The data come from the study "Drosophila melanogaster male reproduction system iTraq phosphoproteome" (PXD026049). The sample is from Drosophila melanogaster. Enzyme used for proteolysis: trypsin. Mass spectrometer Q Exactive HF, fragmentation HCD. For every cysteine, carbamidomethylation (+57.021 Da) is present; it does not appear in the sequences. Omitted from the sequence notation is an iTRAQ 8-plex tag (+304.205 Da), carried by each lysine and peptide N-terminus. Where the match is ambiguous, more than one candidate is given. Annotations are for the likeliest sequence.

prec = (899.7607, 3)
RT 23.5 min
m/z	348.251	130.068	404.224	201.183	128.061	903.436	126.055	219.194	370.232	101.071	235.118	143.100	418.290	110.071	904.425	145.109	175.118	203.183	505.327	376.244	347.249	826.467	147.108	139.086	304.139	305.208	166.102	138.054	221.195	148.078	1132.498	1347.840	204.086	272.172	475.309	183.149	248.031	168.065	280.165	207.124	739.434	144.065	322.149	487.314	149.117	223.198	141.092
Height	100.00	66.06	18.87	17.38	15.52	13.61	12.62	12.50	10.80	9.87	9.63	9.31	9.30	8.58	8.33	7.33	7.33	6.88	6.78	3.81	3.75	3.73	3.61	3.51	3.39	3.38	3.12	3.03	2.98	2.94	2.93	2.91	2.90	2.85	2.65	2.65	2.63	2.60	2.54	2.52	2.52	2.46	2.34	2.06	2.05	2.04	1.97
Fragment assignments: y4 (404.224) | y10 (903.436) | imm Q (101.071) | b1 (418.290) | imm H (110.071) | y1 (175.118) | b2 (505.327) | b5 (826.467) | y13 (1132.498) | b4 (739.434) | b2-H2O (487.314)
Peptide: LSPHSPHS(+79.97)PIQGGN(+0.98)GGNVGDGTAR, probability 90%
Mods: phosphorylation on S8 and deamidation on N14
Molecular formula: C102[13C]7H174N36[15N]O41P
Calculated mass: 2696.2611 Da
Matched intensity: 20%
Order not fixed by the main ion series: P3-H4, P6-Q11, G12-N14, G15-D20, G21-A23